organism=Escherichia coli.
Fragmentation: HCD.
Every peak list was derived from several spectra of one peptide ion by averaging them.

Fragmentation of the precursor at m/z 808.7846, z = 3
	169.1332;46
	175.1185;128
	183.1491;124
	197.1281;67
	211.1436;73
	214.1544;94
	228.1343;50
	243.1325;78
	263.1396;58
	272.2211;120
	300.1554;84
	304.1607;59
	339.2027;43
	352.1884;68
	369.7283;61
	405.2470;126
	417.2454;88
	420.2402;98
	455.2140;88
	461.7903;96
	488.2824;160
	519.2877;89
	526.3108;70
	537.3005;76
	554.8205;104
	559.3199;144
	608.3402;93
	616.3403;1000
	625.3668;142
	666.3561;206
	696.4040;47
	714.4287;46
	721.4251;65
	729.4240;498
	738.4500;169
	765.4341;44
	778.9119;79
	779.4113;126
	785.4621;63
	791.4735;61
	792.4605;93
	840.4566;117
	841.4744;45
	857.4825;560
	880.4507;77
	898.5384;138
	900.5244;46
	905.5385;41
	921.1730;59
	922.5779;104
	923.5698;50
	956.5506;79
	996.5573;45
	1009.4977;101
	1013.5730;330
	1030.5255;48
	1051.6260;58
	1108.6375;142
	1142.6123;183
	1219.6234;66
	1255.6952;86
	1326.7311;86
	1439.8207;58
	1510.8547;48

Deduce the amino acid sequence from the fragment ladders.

The neutral mass calculated from the precursor m/z 808.7846 and charge 3+ is 2423.332 Da.

Reading from the C-terminal end, the y series starts at water plus a proton (19.018):
y1 175.1185: +156.1007 = R
y2 304.1607: +129.0422 = E
y3 417.2454: +113.0847 = L/I
y4 488.2824: +71.0370 = A
y5 559.3199: +71.0375 = A
y6 616.3403: +57.0204 = G
y7 729.4240: +113.0837 = L/I
y8 857.4825: +128.0585 = Q
y9 956.5506: +99.0681 = V
y10 1013.5730: +57.0224 = G
y11 1142.6123: +129.0393 = E
y12 1255.6952: +113.0829 = L/I
y13 1326.7311: +71.0359 = A
y14 1439.8207: +113.0896 = L/I
y15 1510.8547: +71.0340 = A
Mass difference, last y ion to MH+: 913.48 = a gap (residues unknown)

Result: <913.48>ALALEGVQLGAALER, incomplete where a mass is shown. Leu and Ile weigh the same, so both are written L.

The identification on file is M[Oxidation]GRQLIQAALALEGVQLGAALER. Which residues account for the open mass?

The gap of 913.48 is M[Oxidation]GRQLIQA, calculated 913.480.
Whole peptide: calculated 2423.332 Da, measured 2423.332.

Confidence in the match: 0.99
Matched peaks:
mz,ion
175.1185,y1
304.1607,y2
417.2454,y3
488.2824,y4
559.3199,y5
616.3403,y6
729.4240,y7
857.4825,y8
956.5506,y9
1013.5730,y10
1142.6123,y11
1255.6952,y12
1326.7311,y13
1439.8207,y14
1510.8547,y15
840.4566,y8-NH3
420.2402,y8-H2O++
228.1343,int(VQ)
243.1325,int(LE)
300.1554,int(LEG)